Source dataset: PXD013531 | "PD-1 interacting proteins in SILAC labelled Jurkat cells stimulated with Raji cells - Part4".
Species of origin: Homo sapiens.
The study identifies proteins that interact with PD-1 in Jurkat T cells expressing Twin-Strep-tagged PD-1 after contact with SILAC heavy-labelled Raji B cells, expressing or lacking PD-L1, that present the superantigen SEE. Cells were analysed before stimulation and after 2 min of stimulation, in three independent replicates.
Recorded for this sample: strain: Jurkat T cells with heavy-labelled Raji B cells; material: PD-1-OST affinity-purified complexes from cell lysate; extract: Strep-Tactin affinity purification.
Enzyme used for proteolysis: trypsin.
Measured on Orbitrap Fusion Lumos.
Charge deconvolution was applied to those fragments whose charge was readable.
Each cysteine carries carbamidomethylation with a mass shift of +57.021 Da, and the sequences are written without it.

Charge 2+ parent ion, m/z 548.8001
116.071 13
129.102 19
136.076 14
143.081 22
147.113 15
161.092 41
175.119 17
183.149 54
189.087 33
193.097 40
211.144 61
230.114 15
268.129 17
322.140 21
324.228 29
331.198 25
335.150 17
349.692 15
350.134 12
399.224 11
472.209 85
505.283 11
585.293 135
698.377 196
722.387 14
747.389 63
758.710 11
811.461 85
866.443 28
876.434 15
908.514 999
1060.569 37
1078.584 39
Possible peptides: {"STPLLIHCR": 0.99}
Modified residues: only the fixed ones
Molecular formula: C47H81N15O13S
Matched intensity: 82%
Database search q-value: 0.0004
Protein's organism: Homo sapiens
Neutral mass: 1095.586 Da
What each peak is: 175.119 -> y1+, 335.150 -> y2+, 472.209 -> y3+, 585.293 -> y4+, 698.377 -> y5+, 349.692 -> y5++, 811.461 -> y6+, 908.514 -> y7+, 505.283 -> y8++, 189.087 -> b2+, 399.224 -> b4+, 268.129 -> b3-H2O+, 161.092 -> a2+, 183.149 -> int(PL-CO), 211.144 -> int(PL), 324.228 -> int(PLL)